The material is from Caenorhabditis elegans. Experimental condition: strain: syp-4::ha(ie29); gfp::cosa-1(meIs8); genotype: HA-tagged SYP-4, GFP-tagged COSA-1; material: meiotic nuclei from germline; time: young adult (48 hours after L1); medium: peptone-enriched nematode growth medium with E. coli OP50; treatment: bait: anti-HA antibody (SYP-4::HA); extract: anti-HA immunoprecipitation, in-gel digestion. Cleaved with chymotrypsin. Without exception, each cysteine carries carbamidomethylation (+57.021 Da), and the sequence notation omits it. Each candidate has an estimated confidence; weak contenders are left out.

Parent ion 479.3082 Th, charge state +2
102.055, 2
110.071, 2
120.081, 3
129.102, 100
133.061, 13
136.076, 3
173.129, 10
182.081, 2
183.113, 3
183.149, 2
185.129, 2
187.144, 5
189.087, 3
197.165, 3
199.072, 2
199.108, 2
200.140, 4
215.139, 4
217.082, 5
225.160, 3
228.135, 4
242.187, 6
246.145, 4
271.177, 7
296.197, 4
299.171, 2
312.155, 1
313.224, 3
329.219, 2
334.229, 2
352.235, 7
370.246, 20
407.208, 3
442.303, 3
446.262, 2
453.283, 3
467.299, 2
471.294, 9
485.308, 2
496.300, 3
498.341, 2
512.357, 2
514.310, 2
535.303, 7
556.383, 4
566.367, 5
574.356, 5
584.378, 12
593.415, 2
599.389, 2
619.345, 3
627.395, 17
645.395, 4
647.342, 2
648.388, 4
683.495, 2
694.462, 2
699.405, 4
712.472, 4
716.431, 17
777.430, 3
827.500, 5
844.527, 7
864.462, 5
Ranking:
* LKAAKVTLN (secure, 99%)
Molecular formula: C43H80N12O12
Theoretical neutral mass: 956.6019 Da
Matched intensity: 32%
Cleavages seen: 7 of 8
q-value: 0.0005
Measured neutral mass: 956.602 Da
Residues the ladder does not order: V6-T7
Assigned peaks: 133.061 is y1 +N, 246.145 is y2 +L, 446.262 is y4 +VT, 574.356 is y5 +K, 645.395 is y6 +A, 716.431 is y7 +A, 844.527 is y8 +K, 242.187 is b2 +LK, 313.224 is b3 +A, 512.357 is b5 +AK, 712.472 is b7 +VT, 228.135 is y2-H2O, 699.405 is y7-NH3, 827.500 is y8-NH3, 225.160 is b2-NH3, 296.197 is b3-NH3, 593.415 is b6-H2O, 694.462 is b7-H2O, 271.177 is int KAA, 329.219 is int KVT, 370.246 is int AAKV, 442.303 is int KVTL